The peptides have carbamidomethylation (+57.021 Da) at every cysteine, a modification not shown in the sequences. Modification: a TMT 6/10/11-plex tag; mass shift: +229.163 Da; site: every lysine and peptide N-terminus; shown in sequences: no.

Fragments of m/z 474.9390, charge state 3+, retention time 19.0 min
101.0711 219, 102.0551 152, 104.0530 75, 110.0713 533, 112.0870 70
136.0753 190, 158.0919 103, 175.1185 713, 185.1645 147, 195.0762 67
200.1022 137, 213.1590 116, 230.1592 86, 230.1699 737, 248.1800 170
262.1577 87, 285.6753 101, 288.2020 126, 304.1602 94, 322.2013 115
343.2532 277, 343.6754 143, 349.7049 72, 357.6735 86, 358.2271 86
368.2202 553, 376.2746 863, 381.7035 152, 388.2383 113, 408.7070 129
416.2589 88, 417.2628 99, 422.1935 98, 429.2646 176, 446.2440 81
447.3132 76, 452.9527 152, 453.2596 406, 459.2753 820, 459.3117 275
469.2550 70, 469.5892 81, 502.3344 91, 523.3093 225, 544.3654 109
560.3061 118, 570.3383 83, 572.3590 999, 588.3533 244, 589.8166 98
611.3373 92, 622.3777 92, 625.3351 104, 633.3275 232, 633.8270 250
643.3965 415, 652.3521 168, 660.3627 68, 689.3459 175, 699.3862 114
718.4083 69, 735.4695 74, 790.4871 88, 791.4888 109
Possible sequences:
1. SAALAQEM[+15.9949]K [firm]
Modified residues: oxidation on M8
Calculated mass: 1421.7954 Da
Matched intensity: 44%
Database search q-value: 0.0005
Stretches of unproven order: S1-A2
Peaks accounted for:
b4	572.3590
y1	376.2746
b3	459.2753
whole tag	230.1699
b5	643.3965
y2-CH4SO	459.3117
y3-CH4SO	588.3533
y2	523.3093
immonium Q	101.0711
y3	652.3521
y4-H2O++	381.7035
immonium E	102.0551
b2	388.2383
a4	544.3654
y2++	262.1577
y2-CH4SO++	230.1592
immonium M	104.0530

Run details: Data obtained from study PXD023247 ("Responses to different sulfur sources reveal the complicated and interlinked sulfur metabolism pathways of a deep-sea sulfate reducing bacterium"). The sample is from Oceanidesulfovibrio marinus. Experimental condition: run type: fraction series; strain: CS1; material: cells. Digestion: trypsin. The peptide ions were fragmented by HCD; the mass spectrometer was Q Exactive Plus.